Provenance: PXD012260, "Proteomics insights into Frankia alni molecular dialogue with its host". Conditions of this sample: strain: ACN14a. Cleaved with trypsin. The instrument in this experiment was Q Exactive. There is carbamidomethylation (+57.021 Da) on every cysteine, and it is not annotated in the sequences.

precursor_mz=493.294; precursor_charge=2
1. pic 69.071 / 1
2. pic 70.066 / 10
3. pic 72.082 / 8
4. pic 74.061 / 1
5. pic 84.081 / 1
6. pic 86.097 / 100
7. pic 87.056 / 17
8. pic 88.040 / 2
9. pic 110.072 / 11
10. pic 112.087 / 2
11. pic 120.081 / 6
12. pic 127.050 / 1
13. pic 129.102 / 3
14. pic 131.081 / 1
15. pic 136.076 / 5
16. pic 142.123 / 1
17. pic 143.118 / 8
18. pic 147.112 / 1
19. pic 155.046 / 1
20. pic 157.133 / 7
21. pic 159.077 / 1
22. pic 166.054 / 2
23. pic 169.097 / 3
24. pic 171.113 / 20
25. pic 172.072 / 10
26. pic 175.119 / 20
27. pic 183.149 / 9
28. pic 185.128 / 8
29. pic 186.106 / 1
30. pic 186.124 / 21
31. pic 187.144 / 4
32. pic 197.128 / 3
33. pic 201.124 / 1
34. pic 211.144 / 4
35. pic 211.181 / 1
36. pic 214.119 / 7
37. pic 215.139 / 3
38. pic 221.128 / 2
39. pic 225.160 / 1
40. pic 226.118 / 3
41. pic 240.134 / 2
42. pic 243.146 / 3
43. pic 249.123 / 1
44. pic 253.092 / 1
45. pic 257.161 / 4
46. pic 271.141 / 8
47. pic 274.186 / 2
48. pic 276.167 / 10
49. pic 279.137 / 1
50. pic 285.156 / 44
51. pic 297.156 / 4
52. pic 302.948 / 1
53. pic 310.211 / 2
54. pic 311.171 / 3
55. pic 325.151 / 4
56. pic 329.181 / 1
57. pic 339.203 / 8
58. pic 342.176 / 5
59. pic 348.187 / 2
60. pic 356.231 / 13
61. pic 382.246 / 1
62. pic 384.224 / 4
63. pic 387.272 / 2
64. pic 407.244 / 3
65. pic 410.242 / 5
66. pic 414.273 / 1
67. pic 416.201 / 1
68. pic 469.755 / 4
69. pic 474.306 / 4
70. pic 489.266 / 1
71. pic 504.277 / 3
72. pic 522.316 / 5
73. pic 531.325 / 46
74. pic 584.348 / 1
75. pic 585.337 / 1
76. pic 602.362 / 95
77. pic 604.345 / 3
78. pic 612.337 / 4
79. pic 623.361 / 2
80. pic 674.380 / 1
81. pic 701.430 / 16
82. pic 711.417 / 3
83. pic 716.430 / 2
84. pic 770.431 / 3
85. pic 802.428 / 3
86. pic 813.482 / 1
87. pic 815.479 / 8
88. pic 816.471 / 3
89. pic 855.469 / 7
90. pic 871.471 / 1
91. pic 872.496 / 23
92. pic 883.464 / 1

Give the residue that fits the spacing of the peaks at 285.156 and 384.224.
The gap comes to 99.068. The residue that fits is valine (V), residue mass 99.068.

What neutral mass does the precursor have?
984.573 Da [(m/z − 1.00728) × 2].

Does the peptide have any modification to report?
No, there is none to report.

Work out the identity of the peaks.
y1 +R: 175.119
y2 +V: 274.186
y3 +L: 387.272
y4 +S: 474.306
y5 +G: 531.325
y6 +A: 602.362
y7 +V: 701.430
y8 +N: 815.479
y9 +G: 872.496
b2 +IG: 171.113
b3 +N: 285.156
b4 +V: 384.224
y6-H2O: 584.348
y6-NH3: 585.337
y9-NH3: 855.469
a2: 143.118
a3: 257.161
a4: 356.231
int(GN): 172.072
int(NV-CO): 186.124
int(SL): 201.124
int(NV): 214.119
int(GNV): 271.141
int(AGSL): 329.181
int(GNVA): 342.176
imm V: 72.082
imm L/I: 86.097
imm N: 87.056
imm R-NH3: 112.087

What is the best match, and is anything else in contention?
IGNVAGSLVR [99%]

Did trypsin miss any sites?
No missed cleavages.